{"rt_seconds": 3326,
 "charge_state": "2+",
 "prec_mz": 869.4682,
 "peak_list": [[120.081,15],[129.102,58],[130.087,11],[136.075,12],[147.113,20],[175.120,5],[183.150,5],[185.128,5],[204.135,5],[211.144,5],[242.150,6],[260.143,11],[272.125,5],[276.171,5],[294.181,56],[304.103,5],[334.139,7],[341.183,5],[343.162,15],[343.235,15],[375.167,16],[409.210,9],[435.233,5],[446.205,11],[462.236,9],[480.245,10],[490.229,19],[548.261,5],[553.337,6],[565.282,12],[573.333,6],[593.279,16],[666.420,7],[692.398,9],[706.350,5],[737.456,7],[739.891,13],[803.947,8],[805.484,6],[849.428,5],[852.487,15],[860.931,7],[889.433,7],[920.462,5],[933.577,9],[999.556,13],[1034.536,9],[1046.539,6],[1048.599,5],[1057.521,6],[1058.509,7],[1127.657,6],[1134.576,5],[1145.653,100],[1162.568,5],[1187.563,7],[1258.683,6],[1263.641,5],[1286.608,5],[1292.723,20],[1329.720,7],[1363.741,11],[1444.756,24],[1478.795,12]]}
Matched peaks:
- y1, 147.113
- y2, 294.181
- y3, 409.210
- y4, 480.245
- y6, 692.398
- y7, 805.484
- y8, 933.577
- y9, 1048.599
- y10, 1145.653
- y10++, 573.333
- y11, 1292.723
- y12, 1363.741
- y13, 1478.795
- y13++, 739.891
- y14++, 803.947
- b2, 260.143
- b3, 375.167
- b4, 446.205
- b5, 593.279
- b9, 1046.539
- b11, 1258.683
- b12, 1329.720
- b13, 1444.756
- y1-H2O, 129.102
- y1-NH3, 130.087
- y2-H2O, 276.171
- y4-H2O, 462.236
- y10-H2O, 1127.657
- a5, 565.282
- internal-LA, 185.128
- internal-DAF, 334.139
- internal-PDK, 341.183
- internal-PDKLV, 553.337
- internal-PDKLVL, 666.420
- imm. F, 120.081
Interpretation: MKDAFPDKLVLADFK
Estimated probability: 99%
Modified residues: none | Molecular formula: C81H128N18O22S | Calculated mass: 1736.9171 Da | Error: +2.7 ppm | Matched intensity: 71% | Source protein: 3-hexulose-6-phosphate synthase (SAMN05192545_1345, A0ABY0UBX5)

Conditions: The biological material was derived from Maribacter sp. MAR_2009_72. Sample details: strain: MAR_2009_72 (DSM 29384); material: cells; medium: HaHa_100V with 0.3 g/L casamino acids; treatment: galactose; dose: 2 g/L; time: harvest at OD600 0.25. Peptides were produced with trypsin as the protease. Acquisition details: instrument Q Exactive HF, fragmentation HCD.